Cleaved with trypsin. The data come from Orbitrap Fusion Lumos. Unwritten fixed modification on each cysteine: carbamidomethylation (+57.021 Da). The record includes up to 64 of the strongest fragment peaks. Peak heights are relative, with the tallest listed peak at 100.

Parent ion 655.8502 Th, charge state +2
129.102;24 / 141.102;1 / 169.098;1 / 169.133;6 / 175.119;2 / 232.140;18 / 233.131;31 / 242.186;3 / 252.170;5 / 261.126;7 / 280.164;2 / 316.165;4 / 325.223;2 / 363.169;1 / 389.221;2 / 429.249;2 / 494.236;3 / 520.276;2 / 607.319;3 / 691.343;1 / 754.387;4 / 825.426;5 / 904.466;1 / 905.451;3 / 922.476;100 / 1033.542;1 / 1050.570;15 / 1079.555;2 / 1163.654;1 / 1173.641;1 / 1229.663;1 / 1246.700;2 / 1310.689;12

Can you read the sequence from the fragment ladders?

Precursor m/z = 655.8502, charge = 2+, neutral mass = 1309.686 Da.

y ladder from the C-terminus, baseline water + proton = 19.018:
y1 175.119: +156.101 = R
y2 232.140: +57.021 = G
y4 494.236: +262.096 = tentatively D + F, or M + M, order unknown
y5 607.319: +113.083 = L/I
y6 754.387: +147.068 = F
y7 825.426: +71.039 = A
y8 922.476: +97.050 = P
y9 1050.570: +128.094 = K
y10 1163.654: +113.084 = L/I
Subtract the last y ion from the whole peptide (MH+): 147.04 = M(+15.99)

b series from the N-terminal end, starting value H+ (1.007):
b2 261.126: +260.119 = tentatively L/I + M(+15.99), or P + Y, order unknown
b3 389.221: +128.095 = K
b 1079.555: +690.334 = a gap, not read here
From the last b ion up to MH+ less water: 213.13 = tentatively G + R, or N + V, order unknown

Combined: M(+15.99)LKPAFL(262.096 Da)GR. These steps give only the mass of each gap. Each L may be isoleucine.

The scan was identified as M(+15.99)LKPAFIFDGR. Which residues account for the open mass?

262.096 = FD (calculated 262.095)
Total: 1309.685 Da calculated, 1309.686 Da from the precursor.

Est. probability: 99%
Ion assignments:
141.102	internal-PA-CO
169.098	internal-PA
175.119	y1
232.140	y2
233.131	a2
242.186	internal-LK
261.126	b2
316.165	internal-PAF
325.223	b3-CH4SO
389.221	b3
429.249	internal-PAFI
494.236	y4
607.319	y5
691.343	internal-PAFIFD
754.387	y6
825.426	y7
904.466	y8-H2O
905.451	y8-NH3
922.476	y8
1033.542	y9-NH3
1050.570	y9
1079.555	b9
1163.654	y10
1310.689	precursor